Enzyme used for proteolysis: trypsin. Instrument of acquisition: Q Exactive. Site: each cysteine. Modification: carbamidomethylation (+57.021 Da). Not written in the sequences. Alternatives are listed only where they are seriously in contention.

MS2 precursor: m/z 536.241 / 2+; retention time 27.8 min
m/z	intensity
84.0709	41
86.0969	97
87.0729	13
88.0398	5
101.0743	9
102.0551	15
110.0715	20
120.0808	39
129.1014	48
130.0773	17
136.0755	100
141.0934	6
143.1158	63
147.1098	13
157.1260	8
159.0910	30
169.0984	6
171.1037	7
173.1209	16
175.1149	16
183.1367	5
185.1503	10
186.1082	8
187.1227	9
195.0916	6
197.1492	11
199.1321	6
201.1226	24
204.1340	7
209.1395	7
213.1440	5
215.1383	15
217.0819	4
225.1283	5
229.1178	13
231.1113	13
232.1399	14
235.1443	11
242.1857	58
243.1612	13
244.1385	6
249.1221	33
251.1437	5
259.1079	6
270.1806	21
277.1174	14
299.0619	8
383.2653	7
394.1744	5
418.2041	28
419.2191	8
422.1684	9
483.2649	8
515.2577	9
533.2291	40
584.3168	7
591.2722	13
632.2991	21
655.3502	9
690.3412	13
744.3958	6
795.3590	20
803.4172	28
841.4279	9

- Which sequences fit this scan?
    EFYVDGEGR, near certain

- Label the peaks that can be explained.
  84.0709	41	?
86.0969	97	?
87.0729	13	?
88.0398	5	imm D
101.0743	9	?
102.0551	15	a1
110.0715	20	?
120.0808	39	imm F
129.1014	48	?
130.0773	17	?
136.0755	100	imm Y
141.0934	6	?
143.1158	63	?
147.1098	13	?
157.1260	8	?
159.0910	30	?
169.0984	6	?
171.1037	7	?
173.1209	16	?
175.1149	16	?
183.1367	5	?
185.1503	10	?
186.1082	8	?
187.1227	9	?
195.0916	6	?
197.1492	11	?
199.1321	6	?
201.1226	24	?
204.1340	7	?
209.1395	7	?
213.1440	5	?
215.1383	15	?
217.0819	4	?
225.1283	5	?
229.1178	13	?
231.1113	13	?
232.1399	14	y2
235.1443	11	?
242.1857	58	?
243.1612	13	?
244.1385	6	?
249.1221	33	a2
251.1437	5	?
259.1079	6	b2-H2O
270.1806	21	?
277.1174	14	b2
299.0619	8	?
383.2653	7	?
394.1744	5	?
418.2041	28	y4
419.2191	8	?
422.1684	9	b3-H2O
483.2649	8	?
515.2577	9	?
533.2291	40	y5
584.3168	7	?
591.2722	13	?
632.2991	21	y6
655.3502	9	?
690.3412	13	?
744.3958	6	?
795.3590	20	y7
803.4172	28	?
841.4279	9	?